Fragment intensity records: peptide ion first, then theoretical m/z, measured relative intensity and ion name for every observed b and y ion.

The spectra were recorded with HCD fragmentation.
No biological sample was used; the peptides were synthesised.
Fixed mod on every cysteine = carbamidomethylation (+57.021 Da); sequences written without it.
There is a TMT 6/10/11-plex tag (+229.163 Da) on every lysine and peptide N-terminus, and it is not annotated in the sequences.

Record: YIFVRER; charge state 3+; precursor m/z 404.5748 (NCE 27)
175.12 490 y1
280.17 50 y4 2+
304.16 180 y2
353.70 50 y5 2+
393.23 400 b1
410.25 190 y6 2+
454.78 260 b5 2+
460.26 50 y3
506.32 999 b2
519.30 350 b6 2+
559.33 40 y4
653.39 390 b3
752.45 50 b4

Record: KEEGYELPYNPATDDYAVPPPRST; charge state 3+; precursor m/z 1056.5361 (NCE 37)
327.68 20 y6 2+
358.74 20 b2 2+
423.26 40 b3 2+
451.77 40 b4 2+
460.25 40 y4
533.30 100 b5 2+
557.30 100 y5
587.43 40 b1
597.82 629 b6 2+
654.36 999 y6
702.89 90 b8 2+
716.47 20 b2
753.43 50 y7
784.42 40 b9 2+
824.46 50 y8
841.45 80 b10 2+
845.51 30 b3
902.53 20 b4
987.53 80 y9
1065.60 30 b5
1091.04 10 b15 2+
1102.55 40 y10
1194.64 140 b6
1217.58 20 y11
1307.72 100 b7
1318.63 30 y12
1389.66 10 y13
1486.72 50 y14

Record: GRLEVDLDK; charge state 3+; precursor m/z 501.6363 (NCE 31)
222.15 60 b2 2+
343.21 190 b4 2+
376.28 330 y1
392.75 40 b5 2+
450.26 999 b6 2+
474.27 20 y6 2+
491.30 260 y2
506.80 50 b7 2+
564.32 310 b8 2+
604.39 450 y3
719.41 160 y4
818.48 90 y5
899.51 30 b6
947.52 20 y6
1127.63 20 b8

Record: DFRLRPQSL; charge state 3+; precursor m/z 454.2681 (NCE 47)
132.10 190 y1
219.13 80 y2
324.69 290 b3 2+
345.20 999 b1
347.19 20 y3
381.23 50 b4 2+
444.25 50 y4
492.27 100 b2
507.81 150 b6 2+
508.80 80 y8 2+
600.35 100 y5
648.37 10 b3
713.43 60 y6
761.45 40 b4

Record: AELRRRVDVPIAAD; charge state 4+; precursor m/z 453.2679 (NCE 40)
134.04 380 y1
205.08 160 y2
276.12 10 y3
301.21 50 b1
337.88 30 b6 3+
350.22 20 b4 2+
370.91 50 b7 3+
409.25 999 b8 3+
428.27 40 b5 2+
430.25 230 b2
442.27 200 b9 3+
460.94 60 y12 3+
474.62 539 b10 3+
506.32 60 b6 2+
512.32 280 b11 3+
536.00 70 b12 3+
555.86 20 b7 2+
613.37 90 b8 2+
662.90 20 b9 2+
690.91 20 y12 2+
711.43 30 b10 2+
767.97 30 b11 2+

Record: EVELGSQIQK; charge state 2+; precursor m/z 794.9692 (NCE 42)
359.21 999 b1
376.28 420 y1
458.28 340 b2
504.33 280 y2
587.32 599 b3
617.42 120 y3
700.41 150 b4
745.48 30 y4
757.43 140 b5
832.51 30 y5
844.46 110 b6
889.53 90 y6
972.52 110 b7
1002.61 40 y7
1085.60 40 b8
1131.66 20 y8
1213.66 20 b9
1230.73 20 y9

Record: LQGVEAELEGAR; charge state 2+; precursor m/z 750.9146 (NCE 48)
175.12 999 y1
246.16 110 y2
303.18 809 y3
343.25 699 b1
432.22 110 y4
471.31 450 b2
528.33 569 b3
545.30 350 y5
627.40 370 b4
674.35 60 y6
745.38 210 y7
756.45 599 b5
827.48 250 b6
874.43 40 y8
956.53 240 b7
973.49 20 y9
1030.52 60 y10
1158.57 50 y11
1326.71 20 b11

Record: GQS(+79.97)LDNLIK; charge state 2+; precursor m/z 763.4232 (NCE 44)
287.19 460 b1
376.28 999 y1
415.25 280 b2
489.36 330 y2
602.44 90 y3
716.49 170 y4
831.51 50 y5

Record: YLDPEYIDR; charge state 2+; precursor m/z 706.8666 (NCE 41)
175.12 689 y1
290.15 60 y2
393.23 320 b1
403.23 40 y3
506.32 140 b2
566.29 200 y4
621.34 689 b3
695.34 10 y5
718.40 30 b4
792.39 999 y6
847.44 210 b5
907.42 10 y7
1010.50 30 b6
1020.50 10 y8

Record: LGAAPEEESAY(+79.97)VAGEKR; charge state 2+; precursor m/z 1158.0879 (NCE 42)
175.12 160 y1
343.25 390 b1
400.28 639 b2
471.31 999 b3
532.38 360 y2
542.35 569 b4
639.40 20 b5
661.42 40 y3
718.44 90 y4
768.45 80 b6
789.48 100 y5
887.42 20 y13 2+
888.55 50 y6
897.49 70 b7
1026.53 50 b8
1113.56 30 b9
1131.58 10 y7
1184.60 40 b10
1289.65 30 y9
1418.69 20 y10
1773.83 20 y13

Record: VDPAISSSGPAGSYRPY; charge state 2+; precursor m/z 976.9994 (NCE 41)
279.13 220 y2
329.24 300 b1
435.24 40 y3
444.27 999 b2
484.24 10 y9 2+
541.32 60 b3
598.30 40 y4
612.36 190 b4
685.33 20 y5
725.44 90 b5
742.35 30 y6
812.47 30 b6
899.50 10 b7
910.44 40 y8
967.46 50 y9
986.54 20 b8
1043.56 30 b9
1054.50 40 y10
1141.53 30 y11
1228.56 50 y12
1341.64 10 y13
1412.68 10 y14
1509.73 140 y15

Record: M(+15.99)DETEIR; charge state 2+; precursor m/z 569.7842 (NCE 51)
175.12 999 y1
288.20 899 y2
377.21 10 b1
417.25 150 y3
492.23 30 b2
518.29 140 y4
621.28 20 b3
647.34 210 y5
722.32 10 b4
762.36 120 y6

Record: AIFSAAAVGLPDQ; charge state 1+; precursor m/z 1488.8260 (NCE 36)
147.08 40 y1
262.10 70 y2
301.21 480 b1
359.16 170 y3
414.29 539 b2
472.24 20 y4
561.36 400 b3
648.39 539 b4
719.43 669 b5
790.47 999 b6
861.50 759 b7
960.57 210 b8
1017.59 280 b9
1130.68 30 b10